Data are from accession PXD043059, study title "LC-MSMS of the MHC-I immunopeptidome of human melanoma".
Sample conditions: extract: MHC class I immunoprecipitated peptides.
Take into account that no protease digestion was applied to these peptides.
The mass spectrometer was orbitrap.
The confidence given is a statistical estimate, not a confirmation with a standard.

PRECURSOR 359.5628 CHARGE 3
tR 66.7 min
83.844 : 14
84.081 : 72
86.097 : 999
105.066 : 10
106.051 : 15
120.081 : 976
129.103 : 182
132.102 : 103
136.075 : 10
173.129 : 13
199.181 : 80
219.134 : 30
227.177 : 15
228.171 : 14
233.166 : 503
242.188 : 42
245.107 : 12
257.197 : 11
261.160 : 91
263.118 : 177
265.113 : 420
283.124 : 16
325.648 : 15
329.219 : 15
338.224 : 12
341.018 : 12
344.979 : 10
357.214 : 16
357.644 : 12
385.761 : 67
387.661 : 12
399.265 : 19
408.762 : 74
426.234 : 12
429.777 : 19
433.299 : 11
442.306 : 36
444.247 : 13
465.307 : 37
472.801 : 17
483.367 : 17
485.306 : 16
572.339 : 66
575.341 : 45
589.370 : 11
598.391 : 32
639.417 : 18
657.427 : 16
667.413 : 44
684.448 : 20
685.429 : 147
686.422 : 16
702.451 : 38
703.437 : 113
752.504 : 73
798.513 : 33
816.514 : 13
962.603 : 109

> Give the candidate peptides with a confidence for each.
* FILKKLDSI [firm]

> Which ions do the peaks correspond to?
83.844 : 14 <unknown>
84.081 : 72 <imm(K-NH3)>
86.097 : 999 <imm(L/I)>
105.066 : 10 <unknown>
106.051 : 15 <unknown>
120.081 : 976 <imm(F)>
129.103 : 182 <unknown>
132.102 : 103 <y1>
136.075 : 10 <unknown>
173.129 : 13 <unknown>
199.181 : 80 <int IL-CO>
219.134 : 30 <y2>
227.177 : 15 <int IL>
228.171 : 14 <unknown>
233.166 : 503 <a2>
242.188 : 42 <int LK>
245.107 : 12 <unknown>
257.197 : 11 <int KK>
261.160 : 91 <b2>
263.118 : 177 <unknown>
265.113 : 420 <unknown>
283.124 : 16 <unknown>
325.648 : 15 <unknown>
329.219 : 15 <unknown>
338.224 : 12 <unknown>
341.018 : 12 <unknown>
344.979 : 10 <unknown>
357.214 : 16 <int KLD>
357.644 : 12 <unknown>
385.761 : 67 <unknown>
387.661 : 12 <unknown>
399.265 : 19 <unknown>
408.762 : 74 <y7++>
426.234 : 12 <unknown>
429.777 : 19 <b7++>
433.299 : 11 <unknown>
442.306 : 36 <unknown>
444.247 : 13 <int KLDS>
465.307 : 37 <y8++>
472.801 : 17 <unknown>
483.367 : 17 <int ILKK>
485.306 : 16 <int KKLD>
572.339 : 66 <unknown>
575.341 : 45 <y5>
589.370 : 11 <unknown>
598.391 : 32 <unknown>
639.417 : 18 <unknown>
657.427 : 16 <unknown>
667.413 : 44 <unknown>
684.448 : 20 <unknown>
685.429 : 147 <y6-H2O>
686.422 : 16 <unknown>
702.451 : 38 <unknown>
703.437 : 113 <y6>
752.504 : 73 <unknown>
798.513 : 33 <y7-H2O>
816.514 : 13 <y7>
962.603 : 109 <unknown>

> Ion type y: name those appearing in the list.
y1, y2, y5, y6, y7 and y8.

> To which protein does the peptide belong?
Mitochondrial import receptor subunit TOM5 homolog (TOMM5, Q8N4H5), residues 43 to 51.

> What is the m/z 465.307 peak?
m/z 465.307 is due to y8++, that is, the last 8 residues (ILKKLDSI), charge 2+.

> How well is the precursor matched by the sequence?
Expected m/z 359.5620; deviation +2.3 ppm.